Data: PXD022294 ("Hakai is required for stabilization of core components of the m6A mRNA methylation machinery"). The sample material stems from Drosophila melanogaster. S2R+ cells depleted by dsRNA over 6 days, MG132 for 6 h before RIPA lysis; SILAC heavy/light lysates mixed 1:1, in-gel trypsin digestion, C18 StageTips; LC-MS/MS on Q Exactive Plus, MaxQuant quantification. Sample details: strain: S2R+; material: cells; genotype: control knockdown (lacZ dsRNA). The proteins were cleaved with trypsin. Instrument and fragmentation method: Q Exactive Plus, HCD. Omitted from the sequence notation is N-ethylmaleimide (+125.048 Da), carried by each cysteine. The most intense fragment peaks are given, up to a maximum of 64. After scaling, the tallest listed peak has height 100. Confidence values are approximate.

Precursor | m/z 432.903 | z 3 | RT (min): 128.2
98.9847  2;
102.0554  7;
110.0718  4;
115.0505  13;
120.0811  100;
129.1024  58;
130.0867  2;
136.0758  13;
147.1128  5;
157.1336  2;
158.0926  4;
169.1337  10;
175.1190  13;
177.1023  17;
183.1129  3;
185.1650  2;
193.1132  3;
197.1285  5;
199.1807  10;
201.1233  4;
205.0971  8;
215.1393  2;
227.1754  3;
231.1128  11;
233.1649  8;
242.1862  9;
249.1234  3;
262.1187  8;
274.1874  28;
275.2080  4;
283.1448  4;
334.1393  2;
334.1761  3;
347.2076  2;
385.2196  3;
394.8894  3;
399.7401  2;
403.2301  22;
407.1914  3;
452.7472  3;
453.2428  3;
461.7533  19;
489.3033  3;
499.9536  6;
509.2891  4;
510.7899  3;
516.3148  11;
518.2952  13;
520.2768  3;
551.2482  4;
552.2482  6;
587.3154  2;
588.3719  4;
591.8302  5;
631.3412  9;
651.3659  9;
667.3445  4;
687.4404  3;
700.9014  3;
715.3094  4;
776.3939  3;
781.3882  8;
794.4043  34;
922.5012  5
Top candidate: GGFLKYDLEVR
Match probability: 99%
Alternative assignments: -
Modified residues: none; Monoisotopic mass: 1295.6874 Da; Matched intensity: 65%; Bond coverage: 9 of 10; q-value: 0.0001; Species: Drosophila melanogaster; Stretches of unproven order: none
Interpreted peaks: 102.0554 imm(E); 115.0505 b2; 120.0811 imm(F); 136.0758 imm(Y); 158.0926 y1-NH3; 175.1190 y1; 177.1023 internal-GF-CO; 193.1132 y3-H2O^2; 205.0971 internal-GF; 242.1862 internal-LK; 262.1187 b3; 274.1874 y2; 385.2196 y3-H2O; 394.8894 y9^3; 403.2301 y3; 407.1914 internal-KYD; 452.7472 y7-H2O^2; 453.2428 y7-NH3^2; 461.7533 y7^2; 509.2891 y8-H2O^2; 516.3148 y4; 518.2952 y8^2; 520.2768 internal-LKYD; 591.8302 y9^2; 631.3412 y5; 776.3939 y6-H2O; 781.3882 b7; 794.4043 y6; 922.5012 y7